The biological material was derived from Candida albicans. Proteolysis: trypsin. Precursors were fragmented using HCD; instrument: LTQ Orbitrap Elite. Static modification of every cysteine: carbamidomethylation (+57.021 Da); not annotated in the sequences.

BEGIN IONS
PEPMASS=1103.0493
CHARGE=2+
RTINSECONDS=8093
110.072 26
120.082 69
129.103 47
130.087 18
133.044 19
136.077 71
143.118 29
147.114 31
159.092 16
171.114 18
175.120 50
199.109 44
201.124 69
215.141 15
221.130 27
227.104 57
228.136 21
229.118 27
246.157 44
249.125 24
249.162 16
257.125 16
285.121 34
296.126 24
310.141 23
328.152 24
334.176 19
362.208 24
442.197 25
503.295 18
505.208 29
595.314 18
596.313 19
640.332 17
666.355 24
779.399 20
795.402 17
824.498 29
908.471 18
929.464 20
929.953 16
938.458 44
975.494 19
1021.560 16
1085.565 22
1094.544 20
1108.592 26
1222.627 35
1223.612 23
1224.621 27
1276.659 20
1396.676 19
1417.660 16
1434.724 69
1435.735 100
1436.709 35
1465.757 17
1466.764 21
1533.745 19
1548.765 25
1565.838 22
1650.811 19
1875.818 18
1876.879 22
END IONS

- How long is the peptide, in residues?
  Residues: 19.

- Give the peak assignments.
  y1 (175.120), y4 (503.295), y5 (666.355), y6 (795.402), y7 (908.471), y8 (1021.560), y9 (1108.592), y10 (1222.627), y12 (1434.724), y13 (1548.765), y16++ (938.458), b2 (229.118), y16-H2O++ (929.464), y16-NH3++ (929.953), a2 (201.124), precursor-NH3++ (1094.544), internal TPE-H2O (310.141), internal TPE (328.152), internal PDNSLL (640.332), immonium Y (136.077), y12 M+1 (1435.735)

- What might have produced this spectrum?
  1. DLTPETNPDNSLLEYLQSR - 90%